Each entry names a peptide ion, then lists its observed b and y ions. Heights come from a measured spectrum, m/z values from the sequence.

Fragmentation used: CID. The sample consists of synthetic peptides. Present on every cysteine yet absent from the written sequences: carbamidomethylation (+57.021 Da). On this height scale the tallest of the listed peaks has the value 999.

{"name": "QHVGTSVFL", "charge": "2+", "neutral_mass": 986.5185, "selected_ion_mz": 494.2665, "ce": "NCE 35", "data": [[266.125, 20, "b2"], [279.170, 899, "y2"], [355.185, 70, "b7 2+"], [365.193, 60, "b3"], [378.239, 30, "y3"], [428.719, 879, "b8 2+"], [430.237, 60, "y8 2+"], [465.271, 150, "y4"], [523.262, 70, "b5"], [610.294, 50, "b6"], [623.340, 20, "y6"], [709.363, 999, "b7"], [722.408, 40, "y7"], [856.431, 460, "b8"], [859.467, 10, "y8"]]}

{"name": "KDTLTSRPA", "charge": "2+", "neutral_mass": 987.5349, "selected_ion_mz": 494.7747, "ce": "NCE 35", "data": [[187.108, 90, "y2"], [244.129, 160, "b2"], [322.690, 20, "y6 2+"], [343.209, 50, "y3"], [345.177, 70, "b3"], [401.725, 60, "b7 2+"], [430.241, 220, "y4"], [450.251, 70, "b8 2+"], [458.261, 90, "b4"], [531.289, 619, "y5"], [559.309, 40, "b5"], [644.373, 250, "y6"], [646.341, 20, "b6"], [745.420, 629, "y7"], [802.442, 120, "b7"], [860.447, 999, "y8"]]}

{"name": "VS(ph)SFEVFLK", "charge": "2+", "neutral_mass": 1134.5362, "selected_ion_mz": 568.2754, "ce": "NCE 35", "data": [[260.197, 260, "y2"], [267.074, 290, "b2"], [318.192, 10, "y5 2+"], [354.106, 20, "b3"], [391.726, 20, "y6 2+"], [407.265, 999, "y3"], [435.242, 100, "y7 2+"], [501.174, 110, "b4"], [506.334, 639, "y4"], [518.741, 949, "y8 2+"], [630.217, 170, "b5"], [635.376, 539, "y5"], [729.286, 80, "b6"], [782.445, 300, "y6"], [869.477, 859, "y7"], [876.354, 60, "b7"], [989.438, 110, "b8"], [1036.475, 290, "y8"]]}

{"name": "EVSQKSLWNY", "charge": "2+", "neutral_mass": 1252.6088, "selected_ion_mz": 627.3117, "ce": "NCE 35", "data": [[182.081, 130, "y1"], [229.118, 140, "b2"], [296.124, 739, "y2"], [316.150, 60, "b3"], [330.172, 30, "b6 2+"], [405.711, 20, "y6 2+"], [444.209, 120, "b4"], [469.740, 50, "y7 2+"], [479.753, 190, "b8 2+"], [482.203, 749, "y3"], [513.256, 509, "y8 2+"], [536.775, 999, "b9 2+"], [562.790, 100, "y9 2+"], [572.304, 150, "b5"], [595.287, 420, "y4"], [659.336, 60, "b6"], [682.320, 270, "y5"], [772.420, 420, "b7"], [810.414, 360, "y6"], [938.473, 130, "y7"], [958.499, 689, "b8"], [1025.505, 639, "y8"], [1072.542, 150, "b9"], [1124.573, 60, "y9"]]}